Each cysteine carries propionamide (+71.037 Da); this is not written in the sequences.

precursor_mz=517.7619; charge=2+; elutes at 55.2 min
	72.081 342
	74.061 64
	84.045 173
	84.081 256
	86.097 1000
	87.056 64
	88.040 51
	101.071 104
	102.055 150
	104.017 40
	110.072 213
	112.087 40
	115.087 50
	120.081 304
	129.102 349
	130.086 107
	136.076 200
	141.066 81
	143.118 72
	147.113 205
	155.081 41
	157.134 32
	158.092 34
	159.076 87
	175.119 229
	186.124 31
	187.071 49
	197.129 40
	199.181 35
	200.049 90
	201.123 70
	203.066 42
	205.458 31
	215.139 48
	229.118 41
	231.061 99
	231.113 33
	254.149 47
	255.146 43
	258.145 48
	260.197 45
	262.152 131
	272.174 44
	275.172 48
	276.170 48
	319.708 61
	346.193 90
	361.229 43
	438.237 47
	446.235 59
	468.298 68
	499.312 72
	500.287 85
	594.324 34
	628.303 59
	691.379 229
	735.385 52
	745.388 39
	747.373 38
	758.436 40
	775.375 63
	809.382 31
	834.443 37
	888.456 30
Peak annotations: 147.113 y1 +K; 275.172 y2 +Q; 438.237 y3 +Y; 594.324 y5 +GV; 691.379 y6 +P; 346.193 y6++; 231.061 b2 +DD; 129.102 y1-H2O; 130.086 y1-NH3; 258.145 y2-NH3; 88.040 a1; 203.066 a2; 254.149 int PGV; 72.081 immonium V; 84.045 immonium Q-NH3; 84.081 immonium K-NH3; 86.097 immonium L/I; 101.071 immonium Q; 136.076 immonium Y
First choice: DDLPGVYQK
Confidence in the match: near certain, 99%
Matched intensity: 53%; Cleavages seen: 6 of 8; Protein's organism: Homo sapiens; Neutral mass: 1033.509 Da; Residues the ladder does not order: G5-V6

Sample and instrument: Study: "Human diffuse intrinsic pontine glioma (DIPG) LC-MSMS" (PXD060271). Taxon: Homo sapiens. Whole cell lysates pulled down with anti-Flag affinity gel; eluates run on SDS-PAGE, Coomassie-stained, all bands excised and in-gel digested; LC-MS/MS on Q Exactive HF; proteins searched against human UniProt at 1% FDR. Enzymatic digestion was performed using trypsin. Spectra from Q Exactive HF, fragmentation method HCD.